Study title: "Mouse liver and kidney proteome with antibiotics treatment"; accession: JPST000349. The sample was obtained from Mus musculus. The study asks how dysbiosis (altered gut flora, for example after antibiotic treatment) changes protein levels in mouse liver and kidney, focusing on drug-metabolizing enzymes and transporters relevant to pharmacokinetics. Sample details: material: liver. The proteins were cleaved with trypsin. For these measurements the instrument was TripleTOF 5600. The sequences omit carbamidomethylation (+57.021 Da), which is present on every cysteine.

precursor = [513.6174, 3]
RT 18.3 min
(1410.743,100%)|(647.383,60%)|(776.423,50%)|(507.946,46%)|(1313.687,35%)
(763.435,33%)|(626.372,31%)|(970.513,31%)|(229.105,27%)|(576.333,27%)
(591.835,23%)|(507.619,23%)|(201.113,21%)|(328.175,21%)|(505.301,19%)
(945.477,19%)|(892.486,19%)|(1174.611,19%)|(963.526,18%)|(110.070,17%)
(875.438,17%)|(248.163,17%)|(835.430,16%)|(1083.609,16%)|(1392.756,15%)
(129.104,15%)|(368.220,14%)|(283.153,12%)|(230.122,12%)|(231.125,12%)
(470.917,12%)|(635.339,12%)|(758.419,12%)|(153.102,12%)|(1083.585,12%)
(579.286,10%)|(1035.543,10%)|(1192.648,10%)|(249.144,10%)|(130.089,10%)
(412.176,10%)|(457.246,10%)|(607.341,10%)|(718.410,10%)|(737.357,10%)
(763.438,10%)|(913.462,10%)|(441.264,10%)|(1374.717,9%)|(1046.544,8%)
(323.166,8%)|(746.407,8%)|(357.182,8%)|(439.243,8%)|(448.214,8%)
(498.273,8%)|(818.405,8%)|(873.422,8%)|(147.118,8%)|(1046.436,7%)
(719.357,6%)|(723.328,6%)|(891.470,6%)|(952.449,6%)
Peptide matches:
- KPMVLGHEAAGTVTK, probability 0.99
PTMs: none; Elemental formula: C67H115N19O20S; Precursor error: +1.1 ppm; Matched intensity: 68%; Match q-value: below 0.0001; Protein: Sorbitol dehydrogenase (Sord, Q64442); Location: 64-78; Measured neutral mass: 1537.830 Da; Order taken from the database: G11-T12
Fragment assignments:
1410.743 y14
647.383 y7
776.423 y8
507.946 parent-NH3+++
1313.687 y13
763.435 b7
626.372 b6
970.513 y10
576.333 y6
591.835 y12++
507.619 parent-H2O+++
328.175 PMV internal
505.301 y5
892.486 b8
1174.611 b12-H2O
963.526 b9
110.070 H immonium
875.438 b8-NH3
248.163 y2
1392.756 b14
129.104 y1-H2O
635.339 PMVLGH internal
758.419 y8-H2O
1083.585 y11
1192.648 b12
130.089 y1-NH3
457.246 y9++
913.462 y9
1374.717 b14-H2O
746.407 b7-NH3
439.243 b4-NH3